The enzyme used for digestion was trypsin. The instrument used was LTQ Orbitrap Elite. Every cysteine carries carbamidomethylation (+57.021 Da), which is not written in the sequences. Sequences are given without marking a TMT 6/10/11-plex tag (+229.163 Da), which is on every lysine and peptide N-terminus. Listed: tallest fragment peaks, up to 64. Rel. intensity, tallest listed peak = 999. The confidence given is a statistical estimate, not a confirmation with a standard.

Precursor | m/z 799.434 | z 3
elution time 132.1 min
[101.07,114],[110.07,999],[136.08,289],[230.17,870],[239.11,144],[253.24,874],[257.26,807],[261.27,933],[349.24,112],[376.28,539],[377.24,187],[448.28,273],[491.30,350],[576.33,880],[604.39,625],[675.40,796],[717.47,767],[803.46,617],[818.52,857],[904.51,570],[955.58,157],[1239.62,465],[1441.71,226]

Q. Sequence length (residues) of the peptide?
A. Its length is 17 residues.

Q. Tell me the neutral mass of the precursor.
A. It comes to 2395.280 Da, via (m/z − 1.00728) × 3.

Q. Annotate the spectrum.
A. 101.07 = imm. Q; 110.07 = imm. H; 136.08 = imm. Y; 230.17 = cleaved tag; 239.11 = internal TH; 349.24 = a1; 376.28 = y1; 377.24 = b1; 448.28 = b2; 491.30 = y2; 576.33 = b3; 604.39 = y3; 675.40 = b4; 717.47 = y4; 803.46 = b5; 818.52 = y5; 904.51 = b6; 955.58 = y6; 1239.62 = b9; 1441.71 = b11

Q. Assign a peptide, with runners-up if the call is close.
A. FAQVQTYGDTTHTLIDK, almost certain

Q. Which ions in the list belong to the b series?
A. b1, b2, b3, b4, b5, b6, b9 and b11.

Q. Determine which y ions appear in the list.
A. y1, y2, y3, y4, y5 and y6.

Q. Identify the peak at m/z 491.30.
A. What appears at m/z 491.30 is y2, namely the last 2 residues (DK), charge 1+.

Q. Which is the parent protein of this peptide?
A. 4-hydroxyphenylpyruvate dioxygenase (MGAL_10B086676, A0A8B6BF89), residues 49 to 65.